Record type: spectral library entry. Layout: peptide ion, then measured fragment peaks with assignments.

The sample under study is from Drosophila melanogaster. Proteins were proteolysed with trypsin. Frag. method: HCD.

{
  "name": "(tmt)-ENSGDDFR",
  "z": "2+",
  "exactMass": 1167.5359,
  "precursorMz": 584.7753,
  "ions": [[322.187, 100, "y2"], [175.119, 50, "y1"], [120.081, 43, "Imm-F"], [230.170, 27, "tag ion"], [158.093, 21, "y1-NH3"], [359.212, 17, "b1"], [190.098, 14], [732.337, 13, "b5"], [305.161, 13, "y2-NH3"], [847.366, 12, "b6"], [235.108, 10], [331.217, 10, "a1"], [112.087, 9, "Imm-R-NH3"], [213.389, 8], [115.087, 8], [248.181, 8], [188.160, 8], [213.383, 7], [437.215, 7, "y3"], [473.256, 6, "b2"], [532.294, 6, "a3"], [136.076, 6], [176.160, 6], [116.071, 5], [202.082, 5, "int. NS"], [271.152, 5], [287.150, 4], [660.351, 4], [1010.416, 4], [560.289, 4, "b3"], [230.177, 4], [213.372, 4], [106.103, 4], [775.381, 4], [110.072, 4], [188.629, 4], [160.726, 3], [445.261, 3, "a2"], [696.297, 3, "y6"], [138.585, 3], [263.139, 3], [262.155, 3], [357.104, 3], [375.115, 3, "int. SGDD"], [103.055, 3], [120.723, 3], [120.721, 3], [993.393, 3], [157.109, 3, "y1-H2O"], [617.309, 3, "b4"], [335.339, 3], [309.859, 3], [882.393, 3], [214.683, 2], [272.136, 2], [490.165, 2], [648.305, 2], [1097.680, 2], [173.056, 2, "int. GD"], [715.312, 2, "b5-NH3"], [306.894, 2], [174.067, 2], [172.061, 2], [376.277, 2]]
}
Match probability: 99%

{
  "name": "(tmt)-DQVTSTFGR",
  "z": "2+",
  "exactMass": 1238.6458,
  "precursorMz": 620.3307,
  "ions": [[230.170, 100, "tag ion"], [175.119, 93, "y1"], [120.081, 73, "Imm-F"], [895.464, 64, "y8"], [1085.537, 55], [1084.539, 54], [1082.526, 54], [345.198, 52, "b1"], [473.257, 51, "b2"], [158.093, 39, "y1-NH3"], [572.325, 38, "b3"], [169.134, 36], [110.071, 31], [376.276, 27], [843.442, 26, "b6-H2O"], [136.076, 25], [673.372, 24, "b4"], [112.087, 24, "Imm-R-NH3"], [587.324, 23], [828.459, 22], [215.114, 22, "y2-NH3"], [760.405, 22, "b5"], [273.213, 20], [1081.529, 20], [668.337, 20, "y6"], [861.454, 20, "b6"], [742.394, 19, "b5-H2O"], [544.330, 19, "a3"], [249.053, 18], [1010.492, 18], [197.129, 18], [254.134, 18], [116.071, 17], [915.490, 16], [767.406, 16, "y7"], [248.181, 16], [115.087, 15], [362.183, 15, "y3-NH3"], [445.261, 14, "a2"], [598.316, 14], [373.197, 13], [588.309, 12], [171.077, 12], [611.324, 12, "precursor-H2O++"], [186.153, 11], [201.124, 11, "int. VT"], [1043.552, 11], [851.438, 11], [1067.517, 11], [147.113, 11], [603.357, 11], [877.453, 11, "y8-H2O"], [878.438, 10, "y8-NH3"], [833.461, 10, "a6"], [188.160, 10], [173.150, 10], [232.141, 10, "y2"], [567.290, 9, "y5"], [183.149, 9], [340.187, 9], [490.320, 9], [172.108, 8], [337.190, 8], [183.113, 8, "int. VT-H2O"]]
}
Match probability: 99%

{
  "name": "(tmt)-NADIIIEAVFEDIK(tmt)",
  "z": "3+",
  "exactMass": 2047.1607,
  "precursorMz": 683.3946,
  "ions": [[756.447, 100, "b5"], [643.363, 83, "b4"], [530.278, 57, "b3"], [558.440, 48], [376.277, 43, "y1"], [120.081, 41, "Imm-F"], [489.361, 35, "y2"], [230.171, 22, "tag ion"], [604.388, 22, "y3"], [880.500, 19, "y5"], [243.135, 18, "int. IE"], [378.727, 16], [733.431, 16, "y4"], [998.574, 15, "b7"], [869.530, 14, "b6"], [435.270, 9], [615.369, 7, "a4"], [272.172, 7], [1069.609, 6, "b8"], [136.076, 6], [201.088, 6, "int. EA"], [470.376, 6], [249.124, 5, "int. FE-CO"], [175.120, 5], [392.146, 5, "int. FED"], [322.185, 5], [715.420, 5, "y4-H2O"], [431.340, 5], [215.140, 4, "int. IE-CO"], [728.452, 4, "a5"], [227.858, 4], [277.119, 4, "int. FE"], [219.150, 4, "int. VF-CO"], [110.072, 4], [159.092, 3], [415.251, 3, "b2"], [557.440, 3], [979.570, 3, "y6"], [171.113, 3, "int. AV"], [173.093, 3, "int. EA-CO"], [183.113, 3], [176.160, 3], [143.118, 3, "int. AV-CO"], [314.172, 3, "int. IEA"], [155.082, 3], [247.145, 3, "int. VF"], [671.391, 2], [265.192, 2], [1491.283, 2], [356.218, 2, "int. IIE"], [499.793, 2], [188.160, 2], [459.337, 2], [227.176, 2, "int. II"], [201.124, 2], [861.438, 2], [230.180, 2], [864.702, 2], [755.450, 2], [558.312, 2], [166.086, 2], [344.214, 2, "b1"], [473.330, 2], [117.087, 2]]
}
Match probability: 99%

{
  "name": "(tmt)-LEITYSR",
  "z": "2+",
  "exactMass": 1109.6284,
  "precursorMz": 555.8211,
  "ions": [[472.298, 100, "b2"], [136.076, 97, "Imm-Y"], [175.119, 96, "y1"], [230.170, 76, "tag ion"], [953.512, 62], [952.512, 58], [686.430, 55, "b4"], [585.383, 55, "b3"], [158.093, 39, "y1-NH3"], [956.521, 37], [245.125, 35, "y2-NH3"], [955.522, 32], [768.389, 30, "y6"], [343.255, 28, "b1"], [110.071, 26], [639.348, 25, "y5"], [112.087, 23, "Imm-R-NH3"], [668.421, 20, "b4-H2O"], [116.071, 20], [444.304, 19, "a2"], [315.260, 19, "a1"], [120.081, 17], [408.189, 17, "y3-NH3"], [881.478, 16], [115.087, 16], [215.140, 15, "int. IT"], [237.124, 15, "int. TY-CO"], [935.485, 14], [546.817, 14, "precursor-H2O++"], [526.263, 14, "y4"], [243.134, 12, "int. EI"], [326.171, 12], [425.216, 12, "y3"], [821.498, 11, "a5"], [642.404, 11], [938.498, 11], [849.492, 11, "b5"], [658.435, 10, "a4"], [227.858, 9], [251.103, 9, "int. YS"], [202.119, 8], [315.168, 8], [188.160, 8], [262.151, 8, "y2"], [314.172, 8], [318.179, 7], [750.380, 7, "y6-H2O"], [197.129, 7, "int. IT-H2O"], [533.809, 7], [185.093, 7], [418.250, 7], [176.160, 6], [509.238, 6, "y4-NH3"], [934.501, 6], [158.131, 6], [185.129, 6], [119.049, 6], [645.308, 6], [265.118, 5, "int. TY"], [264.081, 5], [491.225, 5], [249.053, 5], [157.134, 5], [397.207, 5]]
}
Match probability: 99%

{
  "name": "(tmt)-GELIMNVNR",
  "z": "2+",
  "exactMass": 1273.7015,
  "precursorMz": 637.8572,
  "ions": [[529.318, 100, "b3"], [416.234, 80, "b2"], [230.170, 71, "tag ion"], [642.403, 70, "b4"], [175.119, 62, "y1"], [213.844, 47], [501.324, 35, "a3"], [158.093, 30, "y1-NH3"], [104.053, 30, "Imm-M"], [259.106, 24], [773.443, 24, "b5"], [246.091, 22, "int. MN"], [272.135, 21, "y2-NH3"], [213.838, 21], [887.485, 19, "b6"], [186.124, 18, "int. NV-CO"], [112.087, 17, "Imm-R-NH3"], [106.117, 17], [188.160, 15], [106.112, 15], [258.109, 15], [614.407, 15, "a4"], [859.483, 15, "y7"], [214.119, 14, "int. NV"], [1116.585, 14], [120.738, 14], [136.076, 14], [398.399, 13], [212.103, 12], [199.181, 12], [271.665, 12], [388.240, 11, "a2"], [583.286, 11], [106.119, 11], [107.017, 11], [745.451, 11, "a5"], [157.072, 11], [444.206, 11], [116.071, 11], [110.072, 11], [558.969, 11], [120.732, 11], [708.170, 11], [160.749, 10], [157.109, 10, "y1-H2O"], [323.223, 10], [247.099, 10], [153.495, 10], [145.522, 10], [666.358, 9], [155.842, 9], [137.580, 9], [326.635, 9], [225.483, 9], [123.362, 9], [100.708, 8]]
}
Match probability: 99%